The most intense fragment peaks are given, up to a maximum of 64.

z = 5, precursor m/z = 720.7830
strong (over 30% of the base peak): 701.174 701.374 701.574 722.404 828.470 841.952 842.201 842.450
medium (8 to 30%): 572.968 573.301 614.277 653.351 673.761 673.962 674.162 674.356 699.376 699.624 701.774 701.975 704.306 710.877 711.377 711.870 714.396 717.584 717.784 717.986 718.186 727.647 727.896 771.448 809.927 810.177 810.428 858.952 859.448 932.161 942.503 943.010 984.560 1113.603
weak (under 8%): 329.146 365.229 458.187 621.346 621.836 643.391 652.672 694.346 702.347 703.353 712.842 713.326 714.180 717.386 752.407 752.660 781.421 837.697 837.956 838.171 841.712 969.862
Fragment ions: 710.88: y13^2+; 810.43: y15^2+; 858.95: y16^2+; 572.97: y16^3+; 652.67: y19^3+; 365.23: b3; 694.35: b6; 942.50: b18^2+; 653.35: y12-H2O^2+; 702.35: y13-NH3^2+; 727.90: b13-H2O^2+; 717.39: precursor-NH3^5+; 573.30: y16^3+ isotope; 711.38: y13^2+ isotope; 717.58: precursor-NH3^5+ isotope; 717.78: precursor-NH3^5+ 2nd isotope; 717.99: precursor-NH3^5+ 3rd isotope; 859.45: y16^2+ isotope; 943.01: b18^2+ isotope
Best hit: VHKDDVLGQLNRPATPAAPAQPAGPRPNAAREER (prob. 60%)

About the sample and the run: The sample comes from Myxococcus xanthus DK 1622. The sample: strain: DK1622 background; material: cells. Enzymatic digestion was performed using trypsin. Mass spectrometer Orbitrap Exploris 480, fragmentation HCD.